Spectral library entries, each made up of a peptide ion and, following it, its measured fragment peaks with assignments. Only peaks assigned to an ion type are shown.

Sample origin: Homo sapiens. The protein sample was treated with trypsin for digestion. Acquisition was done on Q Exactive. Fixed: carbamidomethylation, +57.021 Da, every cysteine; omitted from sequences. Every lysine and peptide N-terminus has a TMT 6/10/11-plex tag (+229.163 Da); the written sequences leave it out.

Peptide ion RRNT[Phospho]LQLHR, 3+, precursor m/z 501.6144
110.071 | 945 [imm(H)],
112.087 | 253 [imm(R-NH3)],
157.109 | 57 [y1-H2O],
158.092 | 184 [y1-NH3],
175.119 | 999 [y1],
193.639 | 55 [b1 2+],
230.171 | 321 [intact tag],
263.177 | 71 [b2-NH3 2+],
295.152 | 55 [y2-NH3],
312.178 | 62 [y2],
328.712 | 54 [b3 2+],
370.230 | 160 [b4-H3PO4 2+],
386.272 | 64 [b1],
425.261 | 93 [y3],
426.773 | 57 [b5-H3PO4 2+],
468.955 | 160 [prec-H3PO4 3+],
490.803 | 84 [b6-H3PO4 2+],
553.322 | 53 [y4],
666.406 | 101 [y5]
Confidence: 0.99

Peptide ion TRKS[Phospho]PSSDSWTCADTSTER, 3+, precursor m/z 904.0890
112.087 | 122 [imm(R-NH3)],
158.093 | 124 [y1-NH3],
159.091 | 84 [imm(W)],
175.119 | 602 [y1],
230.170 | 567 [intact tag],
231.097 | 72 [int. TE],
287.135 | 57 [y2-NH3],
304.161 | 83 [y2],
347.101 | 59 [int. CAD],
388.183 | 67 [y3-NH3],
414.278 | 183 [b3-NH3 2+],
422.792 | 65 [b3 2+],
457.302 | 928 [b4-H3PO4 2+],
487.319 | 100 [b2],
492.242 | 93 [y4],
575.278 | 67 [y5-H2O],
593.288 | 999 [y5],
650.373 | 350 [b8-H3PO4 2+],
708.315 | 72 [y6],
779.353 | 104 [y7],
871.430 | 193 [prec-H3PO4 3+],
871.762 | 506 [prec-H3PO4 3+ 13C],
877.432 | 167 [b11-H2O 2+],
913.596 | 109 [b4-H3PO4],
939.384 | 121 [y8],
1010.500 | 201 [b14-H3PO4 2+],
1040.426 | 146 [y9],
1226.514 | 74 [y10],
1313.542 | 313 [y11],
1515.592 | 57 [y13],
1699.680 | 79 [y15]
Confidence: 0.99

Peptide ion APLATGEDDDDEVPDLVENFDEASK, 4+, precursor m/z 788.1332
120.080 | 205 [imm(F)],
159.076 | 112 [int. TG],
185.092 | 134 [int. PD-CO],
201.123 | 88 [int. EV-CO],
203.066 | 85 [int. DD-CO],
213.087 | 999 [int. PD],
227.065 | 70 [int. ED-H2O],
229.118 | 85 [int. EV],
230.170 | 456 [intact tag],
231.061 | 197 [int. DD],
244.093 | 59 [int. EN],
245.076 | 155 [int. ED],
273.212 | 92 [a1],
301.207 | 472 [b1],
312.155 | 88 [int. VPD],
326.170 | 530 [int. EVP],
346.088 | 113 [int. DDD],
376.275 | 252 [y1],
398.261 | 59 [b2],
425.238 | 82 [int. VPDL],
463.307 | 525 [y2],
483.349 | 115 [a3],
511.344 | 513 [b3],
534.344 | 308 [y3],
554.387 | 83 [a4],
582.380 | 474 [b4],
645.376 | 97 [y4-H2O],
663.388 | 250 [y4],
683.429 | 233 [b5],
740.449 | 122 [b6],
778.410 | 281 [y5],
869.500 | 87 [b7],
925.481 | 81 [y6],
984.520 | 152 [b8],
1039.520 | 85 [y7],
1168.570 | 137 [y8],
1267.636 | 84 [y9],
2263.992 | 72 [y18-NH3]
Confidence: 0.99